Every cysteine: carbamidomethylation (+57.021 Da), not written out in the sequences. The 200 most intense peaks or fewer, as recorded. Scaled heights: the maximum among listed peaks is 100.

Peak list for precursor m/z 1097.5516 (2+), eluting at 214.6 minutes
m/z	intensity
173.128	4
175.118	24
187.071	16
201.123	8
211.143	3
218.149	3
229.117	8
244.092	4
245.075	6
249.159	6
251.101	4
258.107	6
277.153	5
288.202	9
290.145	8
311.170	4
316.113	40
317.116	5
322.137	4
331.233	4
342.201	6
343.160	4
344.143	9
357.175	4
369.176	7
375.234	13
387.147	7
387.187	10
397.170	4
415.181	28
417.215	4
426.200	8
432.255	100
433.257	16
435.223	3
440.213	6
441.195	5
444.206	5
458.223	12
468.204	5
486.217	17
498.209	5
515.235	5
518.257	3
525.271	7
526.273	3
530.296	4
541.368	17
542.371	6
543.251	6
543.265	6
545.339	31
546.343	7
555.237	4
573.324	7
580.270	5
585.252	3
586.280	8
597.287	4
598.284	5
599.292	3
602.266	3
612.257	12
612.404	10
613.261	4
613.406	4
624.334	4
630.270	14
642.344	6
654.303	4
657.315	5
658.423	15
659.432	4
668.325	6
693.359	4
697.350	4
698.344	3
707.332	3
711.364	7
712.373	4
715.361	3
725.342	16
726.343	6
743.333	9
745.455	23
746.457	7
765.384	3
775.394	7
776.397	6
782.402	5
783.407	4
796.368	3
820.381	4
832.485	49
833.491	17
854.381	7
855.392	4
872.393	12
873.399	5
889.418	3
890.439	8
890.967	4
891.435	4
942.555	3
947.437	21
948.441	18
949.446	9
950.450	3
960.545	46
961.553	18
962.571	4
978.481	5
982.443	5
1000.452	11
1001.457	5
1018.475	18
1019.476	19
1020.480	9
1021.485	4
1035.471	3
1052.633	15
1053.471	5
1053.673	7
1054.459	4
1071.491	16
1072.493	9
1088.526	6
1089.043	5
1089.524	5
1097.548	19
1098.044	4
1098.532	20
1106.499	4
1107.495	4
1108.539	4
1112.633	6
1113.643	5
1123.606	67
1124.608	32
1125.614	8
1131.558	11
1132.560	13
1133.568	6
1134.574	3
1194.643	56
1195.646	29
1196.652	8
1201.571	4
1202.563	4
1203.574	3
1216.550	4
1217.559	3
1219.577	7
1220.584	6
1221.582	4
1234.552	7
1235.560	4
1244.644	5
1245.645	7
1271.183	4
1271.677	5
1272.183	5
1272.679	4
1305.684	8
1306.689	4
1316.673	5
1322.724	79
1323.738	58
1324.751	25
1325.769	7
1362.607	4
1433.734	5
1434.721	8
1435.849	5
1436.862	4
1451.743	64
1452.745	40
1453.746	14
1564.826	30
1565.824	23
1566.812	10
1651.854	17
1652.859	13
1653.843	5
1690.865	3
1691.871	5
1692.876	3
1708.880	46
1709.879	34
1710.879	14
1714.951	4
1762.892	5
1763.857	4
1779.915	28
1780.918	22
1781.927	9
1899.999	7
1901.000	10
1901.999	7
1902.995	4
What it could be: {"ADEVAGSLEQAYQSSLIGSIR": "very high"}
Chemical formula: C93H152N26O35
Mass error: -1.2 ppm
Intensity explained: 61%
Backbone bonds with an ion: 19 of 20
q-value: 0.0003
Precursor neutral mass: 2193.089 Da
Residues the ladder does not order: A1-D2
Fragment annotation: 173.128 int. SL-CO, 175.118 y1, 187.071 b2, 201.123 int. SL, 229.117 int. EV, 245.075 int. DE, 258.107 int. EQ, 288.202 y2, 316.113 b3, 317.116 b3 iso1, 344.143 int. DEV, 357.175 int. EVAG, 375.234 y3, 387.187 a4, 397.170 b4-H2O, 415.181 b4, 432.255 y4, 433.257 y4 iso1, 458.223 a5, 468.204 b5-H2O, 486.217 b5, 545.339 y5, 546.343 y5 iso1, 612.257 b7-H2O, 613.261 b7-H2O iso1, 630.270 b7, 658.423 y6, 659.432 y6 iso1, 725.342 b8-H2O, 726.343 b8-H2O iso1, 745.455 y7, 746.457 y7 iso1, 832.485 y8, 833.491 y8 iso1, 854.381 b9-H2O, 872.393 b9, 873.399 b9 iso1, 960.545 y9, 961.553 y9 iso1, 982.443 b10-H2O, 1000.452 b10, 1001.457 b10 iso1, 1053.471 b11-H2O, 1054.459 b11-NH3, 1071.491 b11, 1072.493 b11 iso1, 1089.043 precursor-NH3++, 1097.548 precursor++, 1098.044 precursor++ iso1, 1123.606 y10, 1124.608 y10 iso1, 1125.614 y10 iso2, 1194.643 y11, 1195.646 y11 iso1, 1196.652 y11 iso2, 1216.550 b12-H2O, 1217.559 b12-H2O iso1, 1234.552 b12, 1235.560 b12 iso1, 1305.684 y12-NH3, 1306.689 y12-NH3 iso1, 1362.607 b13, 1433.734 y13-H2O, 1434.721 y13-NH3, 1451.743 y13, 1452.745 y13 iso1, 1453.746 y13 iso2, 1564.826 y14, 1565.824 y14 iso1, 1651.854 y15, 1652.859 y15 iso1, 1690.865 y16-H2O, 1691.871 y16-H2O iso1, 1692.876 y16-H2O iso2, 1708.880 y16, 1709.879 y16 iso1, 1710.879 y16 iso2, 1762.892 y17-NH3, 1779.915 y17, 1780.918 y17 iso1, 1781.927 y17 iso2

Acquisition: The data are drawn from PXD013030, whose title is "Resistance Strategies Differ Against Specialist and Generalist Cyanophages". Sample conditions: organism: Synechococcus; treatment: cyanophage infection. Digestion of the proteins employed trypsin. Instrument: Q Exactive, HCD.